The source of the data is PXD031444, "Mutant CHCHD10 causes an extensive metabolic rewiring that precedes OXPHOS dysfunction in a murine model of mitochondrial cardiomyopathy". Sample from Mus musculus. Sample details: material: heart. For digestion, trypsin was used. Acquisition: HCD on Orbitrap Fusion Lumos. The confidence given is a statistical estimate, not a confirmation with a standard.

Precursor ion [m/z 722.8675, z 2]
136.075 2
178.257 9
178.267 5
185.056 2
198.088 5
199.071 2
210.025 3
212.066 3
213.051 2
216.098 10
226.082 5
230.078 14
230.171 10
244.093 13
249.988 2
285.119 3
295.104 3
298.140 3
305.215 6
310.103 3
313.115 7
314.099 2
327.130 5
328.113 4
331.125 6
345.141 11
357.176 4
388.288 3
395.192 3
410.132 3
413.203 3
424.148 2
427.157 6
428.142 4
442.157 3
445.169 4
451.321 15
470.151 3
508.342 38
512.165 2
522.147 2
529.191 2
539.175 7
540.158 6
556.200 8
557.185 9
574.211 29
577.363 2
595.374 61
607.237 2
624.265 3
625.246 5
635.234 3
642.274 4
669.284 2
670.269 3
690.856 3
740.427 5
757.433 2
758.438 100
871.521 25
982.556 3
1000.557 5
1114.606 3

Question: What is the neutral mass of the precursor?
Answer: The m/z less the proton mass (1.00728), all multiplied by 2, is 1443.720 Da.

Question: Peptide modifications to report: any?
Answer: Yes, it bears a TMTpro tag on K10.

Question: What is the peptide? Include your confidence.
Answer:
#1 DNTNEIYSGK[+304.2071]: firm, 99%

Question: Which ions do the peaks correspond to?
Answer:
  136.075 Imm-Y
  198.088 int(NT-H2O)
  212.066 b(2)-H2O+
  213.051 b(2)-NH3+
  216.098 int(NT)
  226.082 int(NE-H2O)
  230.078 b(2)+
  244.093 int(NE)
  305.215 tag ion
  313.115 b(3)-H2O+
  314.099 b(3)-NH3+
  327.130 int(TNE-H2O)
  331.125 b(3)+
  345.141 int(TNE)
  357.176 int(NEI)
  427.157 b(4)-H2O+
  428.142 b(4)-NH3+
  445.169 b(4)+
  451.321 y(1)+
  508.342 y(2)+
  556.200 b(5)-H2O+
  557.185 b(5)-NH3+
  574.211 b(5)+
  577.363 y(3)-H2O+
  595.374 y(3)+
  669.284 b(6)-H2O+
  670.269 b(6)-NH3+
  740.427 y(4)-H2O+
  758.438 y(4)+
  871.521 y(5)+
  982.556 y(6)-H2O+
  1000.557 y(6)+
  1114.606 y(7)+

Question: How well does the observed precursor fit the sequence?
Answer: The deviation from the calculated m/z of 722.8656 is +2.6 ppm.

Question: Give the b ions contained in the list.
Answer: b2, b3, b4 and b5.

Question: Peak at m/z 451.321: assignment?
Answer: The signal at m/z 451.321 is annotated y(1)+: the last residue (K), charge 1+.